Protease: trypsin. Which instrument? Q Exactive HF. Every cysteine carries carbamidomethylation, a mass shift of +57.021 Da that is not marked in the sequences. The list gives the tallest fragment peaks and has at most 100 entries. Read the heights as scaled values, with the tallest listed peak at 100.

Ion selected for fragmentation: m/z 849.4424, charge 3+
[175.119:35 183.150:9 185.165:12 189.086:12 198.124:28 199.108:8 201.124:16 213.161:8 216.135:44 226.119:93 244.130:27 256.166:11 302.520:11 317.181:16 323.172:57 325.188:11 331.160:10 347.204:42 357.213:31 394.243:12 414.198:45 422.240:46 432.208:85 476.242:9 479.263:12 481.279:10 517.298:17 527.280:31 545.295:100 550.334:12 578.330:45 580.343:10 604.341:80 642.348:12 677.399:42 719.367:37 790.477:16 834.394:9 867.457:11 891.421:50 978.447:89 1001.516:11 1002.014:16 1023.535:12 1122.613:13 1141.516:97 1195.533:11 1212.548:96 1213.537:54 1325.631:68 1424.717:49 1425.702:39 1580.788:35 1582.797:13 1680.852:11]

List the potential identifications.
TSKDLPPQVGVVLAYSGDDKETAR
Match confidence: 0.99

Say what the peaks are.
b5+: 545.295
y10+: 1141.516
y11+: 1212.548
internal-PQ: 226.119
y9+: 978.447
b4+: 432.208
y5+: 604.341
y12+: 1325.631
internal-PPQ: 323.172
y8+: 891.421
internal-PPQV: 422.240
b4-H2O+: 414.198
internal-PPQVGV: 578.330
internal-SK: 216.135
y3+: 347.204
y6+: 719.367
y15+: 1580.788
y1+: 175.119
b5-H2O+: 527.280
internal-KDL: 357.213
internal-PQ-CO: 198.124
internal-KD: 244.130
a5+: 517.298
y19++ M+1: 1002.014
b3+: 317.181
b11+: 1122.613
internal-VL-CO: 185.165
b6+: 642.348
internal-PPQVG: 479.263
b2+: 189.086
b10+: 1023.535
y11-NH3+: 1195.533
internal-VGV: 256.166
b8+: 867.457
y19++: 1001.516
internal-PQV: 325.188
internal-PQVGVV: 580.343
internal-SKD: 331.160
internal-PQVGV: 481.279
y4+: 476.242
y7+: 834.394
internal-VL: 213.161

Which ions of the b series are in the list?
b2, b3, b4, b5, b6, b8, b10 and b11.

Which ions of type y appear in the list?
y1, y3, y4, y5, y6, y7, y8, y9, y10, y11, y12, y15 and y19.